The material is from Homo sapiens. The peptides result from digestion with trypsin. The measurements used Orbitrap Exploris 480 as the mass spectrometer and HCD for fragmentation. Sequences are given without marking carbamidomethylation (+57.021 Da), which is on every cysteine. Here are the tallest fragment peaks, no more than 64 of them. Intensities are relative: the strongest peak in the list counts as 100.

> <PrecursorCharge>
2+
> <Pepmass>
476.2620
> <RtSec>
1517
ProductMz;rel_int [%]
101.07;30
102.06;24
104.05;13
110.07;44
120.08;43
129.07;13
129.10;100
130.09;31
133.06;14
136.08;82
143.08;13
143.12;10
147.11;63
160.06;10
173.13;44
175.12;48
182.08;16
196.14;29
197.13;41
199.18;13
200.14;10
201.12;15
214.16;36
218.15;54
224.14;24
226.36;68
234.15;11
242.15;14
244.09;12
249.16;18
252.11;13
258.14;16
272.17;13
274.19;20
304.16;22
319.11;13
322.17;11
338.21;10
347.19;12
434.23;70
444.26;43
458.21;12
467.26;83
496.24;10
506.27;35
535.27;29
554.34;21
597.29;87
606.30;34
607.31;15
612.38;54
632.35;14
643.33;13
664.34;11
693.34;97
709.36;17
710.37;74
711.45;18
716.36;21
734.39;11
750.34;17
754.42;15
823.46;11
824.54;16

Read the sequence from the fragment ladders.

Precursor m/z = 476.2620, charge = 2+, neutral mass = 950.509 Da.

The y ions, taken from the C-terminus, build up from water plus a proton (19.018):
y1 147.11: +128.09 = K
y2 218.15: +71.04 = A
y3 347.19: +129.04 = E
y4 434.23: +87.04 = S
y5 597.29: +163.06 = Y
y6 710.37: +113.08 = L/I
y7 823.46: +113.09 = L/I
Interval from the last y ion to the full peptide (MH+): 128.06 = Q

Answer: the peptide is QLLYSEAK, with calculated mass 950.507 Da. The masses do not tell L from I, so that choice is not read from the ladders.

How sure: very high
Peak assignments: a1 = 101.07; E immonium = 102.06; y1-H2O = 129.10; y1-NH3 = 130.09; Y immonium = 136.08; y1 = 147.11; y2-H2O = 200.14; y2-NH3 = 201.12; a2 = 214.16; y2 = 218.15; b2-H2O = 224.14; b2 = 242.15; b3-NH3 = 338.21; y3 = 347.19; y4 = 434.23; parent-H2O^2 = 467.26; y5 = 597.29; y6 = 710.37; b6-H2O = 716.36; y7 = 823.46